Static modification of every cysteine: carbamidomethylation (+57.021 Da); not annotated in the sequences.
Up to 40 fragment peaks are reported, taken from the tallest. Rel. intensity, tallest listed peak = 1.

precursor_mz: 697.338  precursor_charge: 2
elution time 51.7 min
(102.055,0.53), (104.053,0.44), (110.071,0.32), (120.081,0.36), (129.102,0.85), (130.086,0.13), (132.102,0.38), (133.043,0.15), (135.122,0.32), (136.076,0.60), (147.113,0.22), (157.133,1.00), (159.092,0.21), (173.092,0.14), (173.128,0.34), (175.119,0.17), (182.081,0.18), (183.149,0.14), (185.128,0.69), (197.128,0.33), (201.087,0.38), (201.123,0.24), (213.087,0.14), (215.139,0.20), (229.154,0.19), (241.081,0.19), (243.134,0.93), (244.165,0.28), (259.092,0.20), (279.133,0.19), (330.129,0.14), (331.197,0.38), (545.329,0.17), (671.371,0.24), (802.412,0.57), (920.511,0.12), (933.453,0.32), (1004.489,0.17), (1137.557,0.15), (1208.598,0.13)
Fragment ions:
132.102,y1 +L
671.371,b7
802.412,b8 +M
933.453,b9 +M
1004.489,b10 +A
243.134,y2-H2O
330.129,internal-AEE
102.055,imm. E
104.053,imm. M
Likeliest peptide: KAITDAAMMAEEL (0.90)
Modified residues: none
Chemical formula: C58H100N14O21S2
Calculated mass: 1392.6629 Da
Share of listed intensity explained: 29%
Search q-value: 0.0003
Measured neutral mass: 1392.661 Da
Order not shown by the fragments: K1-A7

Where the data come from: Sample: Mus musculus. Bone/cartilage: DTT/IAA, 4 M GuHCl, trypsin; plasma and cryomilled skin: urea/SDS extraction, methanol/chloroform precipitation, trypsin; C18 SPE. Nano-LC (50 cm EASY-Spray, 60 min gradient) on Orbitrap Fusion Lumos or Q Exactive HF. The peptides come from proteins digested with trypsin. These are HCD spectra.